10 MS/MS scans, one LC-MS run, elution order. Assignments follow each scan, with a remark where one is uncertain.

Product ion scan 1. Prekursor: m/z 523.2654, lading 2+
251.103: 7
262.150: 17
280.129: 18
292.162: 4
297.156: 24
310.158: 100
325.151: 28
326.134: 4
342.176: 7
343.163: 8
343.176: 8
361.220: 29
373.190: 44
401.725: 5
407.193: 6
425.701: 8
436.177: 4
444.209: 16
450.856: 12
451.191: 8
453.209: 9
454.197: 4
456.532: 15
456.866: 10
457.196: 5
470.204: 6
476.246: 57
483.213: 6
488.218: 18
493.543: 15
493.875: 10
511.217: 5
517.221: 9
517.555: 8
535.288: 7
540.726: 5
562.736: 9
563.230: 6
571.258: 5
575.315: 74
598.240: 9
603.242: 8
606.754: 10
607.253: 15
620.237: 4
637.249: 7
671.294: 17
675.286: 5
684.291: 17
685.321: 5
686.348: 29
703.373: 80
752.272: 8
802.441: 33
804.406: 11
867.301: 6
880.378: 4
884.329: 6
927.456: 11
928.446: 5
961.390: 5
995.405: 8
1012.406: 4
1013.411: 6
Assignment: ENVQVDVSR (very high, 99%)
Calculated mass: 1044.5200 Da
Marked peaks: 262.150 = y2+; 361.220 = y3+; 476.246 = y4+; 575.315 = y5+; 703.373 = y6+; 802.441 = y7+; 401.725 = y7++; 343.163 = b3+; 685.321 = b6+; 686.348 = y6-NH3+; 325.151 = b3-H2O+; 326.134 = b3-NH3+; 453.209 = b4-H2O+; 454.197 = b4-NH3+; 342.176 = int NVQ

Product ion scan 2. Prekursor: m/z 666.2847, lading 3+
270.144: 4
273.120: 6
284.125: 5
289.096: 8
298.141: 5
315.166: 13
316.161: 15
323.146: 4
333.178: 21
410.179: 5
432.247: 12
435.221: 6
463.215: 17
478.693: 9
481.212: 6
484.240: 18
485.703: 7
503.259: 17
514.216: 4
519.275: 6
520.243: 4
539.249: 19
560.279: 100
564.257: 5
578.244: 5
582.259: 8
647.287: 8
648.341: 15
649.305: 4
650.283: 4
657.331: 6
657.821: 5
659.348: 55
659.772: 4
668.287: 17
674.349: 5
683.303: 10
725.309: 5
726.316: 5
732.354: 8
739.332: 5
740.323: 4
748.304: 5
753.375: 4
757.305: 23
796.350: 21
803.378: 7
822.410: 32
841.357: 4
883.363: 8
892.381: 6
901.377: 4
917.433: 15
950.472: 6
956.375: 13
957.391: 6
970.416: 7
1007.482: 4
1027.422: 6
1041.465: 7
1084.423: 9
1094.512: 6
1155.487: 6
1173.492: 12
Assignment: ISDPAPATC[Carbamidomethyl]GAC[Carbamidomethyl]GAEGSM[Oxidation]TK (very high, 99%)
Calculated mass: 1995.8336 Da
Species: Myxococcus xanthus
Marked peaks: 539.249 = y5+; 668.287 = y6+; 739.332 = y7+; 796.350 = y8+; 956.375 = y9+; 478.693 = y9++; 1027.422 = y10+; 514.216 = y10++; 1084.423 = y11+; 757.305 = y15++; 841.357 = y17++; 484.240 = b5+; 753.375 = b8+; 970.416 = b10+; 1041.465 = b11+; 650.283 = y6-H2O+; 732.354 = y8-CH4SO+; 892.381 = y9-CH4SO+; 725.309 = y15-CH4SO++; 748.304 = y15-H2O++; 298.141 = b3-H2O+; 270.144 = int PAT; 284.125 = int DPA; 289.096 = int C[Carbamidomethyl]GA

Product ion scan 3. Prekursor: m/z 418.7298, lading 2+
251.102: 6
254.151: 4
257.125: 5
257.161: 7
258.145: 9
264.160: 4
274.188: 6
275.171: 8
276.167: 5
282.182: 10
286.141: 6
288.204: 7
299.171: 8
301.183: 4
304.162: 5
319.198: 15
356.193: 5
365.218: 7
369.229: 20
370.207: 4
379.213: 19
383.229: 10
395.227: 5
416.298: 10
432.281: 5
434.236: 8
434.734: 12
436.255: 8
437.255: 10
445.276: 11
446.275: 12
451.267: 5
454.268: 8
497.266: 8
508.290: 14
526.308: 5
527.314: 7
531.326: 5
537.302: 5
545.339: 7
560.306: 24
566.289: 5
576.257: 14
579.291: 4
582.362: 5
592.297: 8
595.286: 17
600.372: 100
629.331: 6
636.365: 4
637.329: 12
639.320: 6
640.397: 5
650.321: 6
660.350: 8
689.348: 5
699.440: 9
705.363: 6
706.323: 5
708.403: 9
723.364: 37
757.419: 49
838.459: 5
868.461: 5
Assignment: IYDGLQK (high, 90%)
Calculated mass: 835.4440 Da
Marked peaks: 275.171 = y2+; 445.276 = y4+; 560.306 = y5+; 723.364 = y6+; 257.161 = y2-H2O+; 258.145 = y2-NH3+; 705.363 = y6-H2O+
Probably mixed in: AANLQPEDLRK, charge 3, m/z 418.90; its peaks: 257.125 = b3+; 370.207 = b4+; 416.298 = y3+; 531.326 = y4+; 757.419 = y6+

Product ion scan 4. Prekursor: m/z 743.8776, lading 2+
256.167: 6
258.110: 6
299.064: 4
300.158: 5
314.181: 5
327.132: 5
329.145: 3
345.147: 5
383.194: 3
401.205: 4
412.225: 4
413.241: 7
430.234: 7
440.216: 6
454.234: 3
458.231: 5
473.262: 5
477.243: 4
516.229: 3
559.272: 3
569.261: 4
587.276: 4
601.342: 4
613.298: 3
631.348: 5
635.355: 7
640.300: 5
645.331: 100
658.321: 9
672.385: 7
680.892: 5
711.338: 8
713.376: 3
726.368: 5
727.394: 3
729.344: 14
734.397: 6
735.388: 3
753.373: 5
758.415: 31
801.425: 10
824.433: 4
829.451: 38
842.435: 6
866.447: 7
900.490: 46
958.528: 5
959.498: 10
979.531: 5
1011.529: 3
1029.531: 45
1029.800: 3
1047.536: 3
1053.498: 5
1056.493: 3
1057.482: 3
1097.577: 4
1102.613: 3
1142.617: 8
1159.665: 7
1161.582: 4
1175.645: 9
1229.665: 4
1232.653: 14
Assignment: AGESLEAALPAGASSR (very high, 99%)
Calculated mass: 1485.7423 Da
Species: Myxococcus xanthus
Marked peaks: 477.243 = y5+; 645.331 = y7+; 758.415 = y8+; 829.451 = y9+; 900.490 = y10+; 1029.531 = y11+; 1142.617 = y12+; 1229.665 = y13+; 258.110 = b3+; 345.147 = b4+; 458.231 = b5+; 587.276 = b6+; 729.344 = b8+; 842.435 = b9+; 1011.529 = y11-H2O+; 327.132 = b4-H2O+; 440.216 = b5-H2O+; 569.261 = b6-H2O+; 640.300 = b7-H2O+; 711.338 = b8-H2O+; 430.234 = a5+; 559.272 = a6+; 256.167 = int AAL; 401.205 = int SLEA

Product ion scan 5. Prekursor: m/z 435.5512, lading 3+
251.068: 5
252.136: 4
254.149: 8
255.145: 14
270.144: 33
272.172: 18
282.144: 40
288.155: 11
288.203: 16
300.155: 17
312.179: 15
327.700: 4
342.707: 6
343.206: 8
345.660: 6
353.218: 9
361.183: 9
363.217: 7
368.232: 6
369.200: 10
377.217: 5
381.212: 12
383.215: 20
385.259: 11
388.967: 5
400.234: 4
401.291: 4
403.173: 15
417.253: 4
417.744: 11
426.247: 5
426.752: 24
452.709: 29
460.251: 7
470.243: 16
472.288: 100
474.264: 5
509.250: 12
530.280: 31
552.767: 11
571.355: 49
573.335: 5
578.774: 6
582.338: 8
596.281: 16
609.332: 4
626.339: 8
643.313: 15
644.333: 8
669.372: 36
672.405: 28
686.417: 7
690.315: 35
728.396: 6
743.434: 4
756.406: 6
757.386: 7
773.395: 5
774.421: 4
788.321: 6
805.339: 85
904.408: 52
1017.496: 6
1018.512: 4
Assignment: LSSLVDC[Carbamidomethyl]FAHR (very high, 99%)
Calculated mass: 1303.6343 Da
Marked peaks: 312.179 = y2+; 383.215 = y3+; 530.280 = y4+; 690.315 = y5+; 345.660 = y5++; 805.339 = y6+; 403.173 = y6++; 904.408 = y7+; 452.709 = y7++; 1017.496 = y8+; 509.250 = y8++; 552.767 = y9++; 596.281 = y10++; 288.155 = b3+; 788.321 = y6-NH3+; 270.144 = b3-H2O+

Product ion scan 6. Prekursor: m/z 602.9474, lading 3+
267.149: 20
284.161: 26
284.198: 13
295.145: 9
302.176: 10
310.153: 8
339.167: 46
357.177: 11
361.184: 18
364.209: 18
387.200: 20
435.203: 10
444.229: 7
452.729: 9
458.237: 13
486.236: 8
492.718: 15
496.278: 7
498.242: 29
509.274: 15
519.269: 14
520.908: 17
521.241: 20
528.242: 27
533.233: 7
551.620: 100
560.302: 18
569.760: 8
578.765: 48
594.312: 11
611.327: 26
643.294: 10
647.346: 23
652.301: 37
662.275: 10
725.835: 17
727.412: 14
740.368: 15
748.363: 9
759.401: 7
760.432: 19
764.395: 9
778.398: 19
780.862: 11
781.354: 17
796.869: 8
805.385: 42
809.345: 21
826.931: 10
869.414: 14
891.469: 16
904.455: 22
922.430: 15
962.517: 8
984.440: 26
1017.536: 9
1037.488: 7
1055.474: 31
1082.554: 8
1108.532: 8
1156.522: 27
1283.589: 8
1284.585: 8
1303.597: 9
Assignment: DVTAHPNYDSFWQAR (high, 90%)
Calculated mass: 1805.8121 Da
Species: Myxococcus xanthus
Marked peaks: 560.302 = y4+; 1283.589 = y10+; 796.869 = y13++; 781.354 = b13++; 1055.474 = y8-NH3+; 528.242 = y8-NH3++; 1284.585 = y10+ 13C
Probably mixed in: STLVGHDTFTK, charge 2, m/z 603.31; its peaks: 496.278 = y4+; 748.363 = y6+; 805.385 = y7+; 904.455 = y8+; 1017.536 = y9+

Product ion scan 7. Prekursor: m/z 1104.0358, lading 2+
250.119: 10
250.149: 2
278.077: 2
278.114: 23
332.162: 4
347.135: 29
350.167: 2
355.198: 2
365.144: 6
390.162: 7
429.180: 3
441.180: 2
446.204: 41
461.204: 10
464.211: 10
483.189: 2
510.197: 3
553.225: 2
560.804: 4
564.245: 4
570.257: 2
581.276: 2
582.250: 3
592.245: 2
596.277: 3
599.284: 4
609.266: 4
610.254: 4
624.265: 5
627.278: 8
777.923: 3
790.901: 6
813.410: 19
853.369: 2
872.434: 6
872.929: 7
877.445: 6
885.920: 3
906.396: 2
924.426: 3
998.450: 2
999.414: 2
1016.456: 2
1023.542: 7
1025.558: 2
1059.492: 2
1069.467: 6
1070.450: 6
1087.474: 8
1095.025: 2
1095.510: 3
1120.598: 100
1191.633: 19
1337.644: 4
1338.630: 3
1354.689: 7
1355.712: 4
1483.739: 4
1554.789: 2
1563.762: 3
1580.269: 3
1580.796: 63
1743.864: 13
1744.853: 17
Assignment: NYSVYPEYAPPLPNQTEPK (very high, 99%)
Calculated mass: 2206.0582 Da
Marked peaks: 813.410 = y7+; 1023.542 = y9+; 1120.598 = y10+; 560.804 = y10++; 1191.633 = y11+; 1354.689 = y12+; 1483.739 = y13+; 1580.796 = y14+; 790.901 = y14++; 1743.864 = y15+; 872.434 = y15++; 278.114 = b2+; 365.144 = b3+; 464.211 = b4+; 627.278 = b5+; 853.369 = b7+; 1087.474 = b9+; 355.198 = y3-H2O+; 1563.762 = y14-NH3+; 347.135 = b3-H2O+; 446.204 = b4-H2O+; 609.266 = b5-H2O+; 610.254 = b5-NH3+; 999.414 = b8-NH3+; 1069.467 = b9-H2O+; 1070.450 = b9-NH3+; 250.119 = a2+; 599.284 = a5+; 1095.025 = prec-H2O++; 1095.510 = prec-NH3++; 332.162 = int YAP; 461.204 = int PEYA; 872.929 = y15++ 13C; 1744.853 = y15+ 13C

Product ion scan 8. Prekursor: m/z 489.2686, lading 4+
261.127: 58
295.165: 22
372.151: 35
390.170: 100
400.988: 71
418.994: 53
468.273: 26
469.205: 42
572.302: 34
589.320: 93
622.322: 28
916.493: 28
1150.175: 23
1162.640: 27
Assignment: QGADPLPLFVDLVPHAHK (high, 90%)
Calculated mass: 1953.0472 Da
Marked peaks: 589.320 = y5+; 295.165 = y5++; 916.493 = y8+; 1162.640 = y10+; 372.151 = b4+; 469.205 = b5+; 572.302 = y5-NH3+

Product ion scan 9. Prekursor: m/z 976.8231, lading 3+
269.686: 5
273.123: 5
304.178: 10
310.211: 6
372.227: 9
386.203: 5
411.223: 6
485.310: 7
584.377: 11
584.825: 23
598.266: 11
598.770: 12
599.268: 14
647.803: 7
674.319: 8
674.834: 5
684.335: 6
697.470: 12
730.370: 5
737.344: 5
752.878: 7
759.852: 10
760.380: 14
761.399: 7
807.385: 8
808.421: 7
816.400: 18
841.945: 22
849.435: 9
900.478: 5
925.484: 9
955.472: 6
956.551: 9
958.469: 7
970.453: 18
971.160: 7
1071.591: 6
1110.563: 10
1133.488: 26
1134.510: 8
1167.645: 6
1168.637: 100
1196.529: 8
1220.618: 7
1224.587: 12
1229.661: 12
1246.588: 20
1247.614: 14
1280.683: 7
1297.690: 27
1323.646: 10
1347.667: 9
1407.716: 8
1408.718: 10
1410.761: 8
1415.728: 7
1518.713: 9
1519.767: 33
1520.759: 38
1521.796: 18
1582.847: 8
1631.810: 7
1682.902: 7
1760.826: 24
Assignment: FRPGSDFYYLTGNLEPDC[Carbamidomethyl]VLVLQPK (very high, 99%)
Calculated mass: 2927.4528 Da
Marked peaks: 372.227 = y3+; 485.310 = y4+; 584.377 = y5+; 697.470 = y6+; 956.551 = y8+; 1071.591 = y9+; 1168.637 = y10+; 584.825 = y10++; 1297.690 = y11+; 1410.761 = y12+; 1682.902 = y15+; 841.945 = y15++; 304.178 = b2+; 807.385 = b7+; 970.453 = b8+; 1133.488 = b9+; 1246.588 = b10+; 674.319 = b11++; 1518.713 = b13+; 759.852 = b13++; 1631.810 = b14+; 816.400 = b14++; 1760.826 = b15+; 971.160 = prec-NH3+++; 273.123 = int TGN; 386.203 = int LTGN

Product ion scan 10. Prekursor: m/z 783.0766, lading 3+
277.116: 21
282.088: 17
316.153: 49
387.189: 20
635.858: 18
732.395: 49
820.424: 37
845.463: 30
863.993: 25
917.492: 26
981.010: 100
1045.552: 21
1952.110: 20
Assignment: SEVAPPEHITLEQALSLLDER (low, 60%)
Marked peaks: 732.395 = y6+; 845.463 = y7+; 981.010 = y17++; 316.153 = b3+; 387.189 = b4+

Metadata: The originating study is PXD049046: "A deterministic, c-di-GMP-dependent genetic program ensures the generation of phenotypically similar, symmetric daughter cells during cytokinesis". Organism(s): Myxococcus xanthus. The study asks how the diguanylate cyclase DmxA is recruited to the cell division site in Myxococcus xanthus and how its cytokinesis-timed c-di-GMP burst yields phenotypically similar daughter cells. Proximity labelling with miniTurbo-tagged baits (DmxA, FtsK) versus an sfGFP-miniTurbo control was used in cephalexin-treated cells to find divisome partners. Sample conditions: material: cells; treatment: biotin 100 µM and cephalexin 35 µg/ml; time: 4 h; medium: 1% CTT liquid medium; extract: streptavidin enrichment of biotinylated proteins, on-bead tryptic digest. The digestion used trypsin. Instrument: Orbitrap Exploris 480, HCD.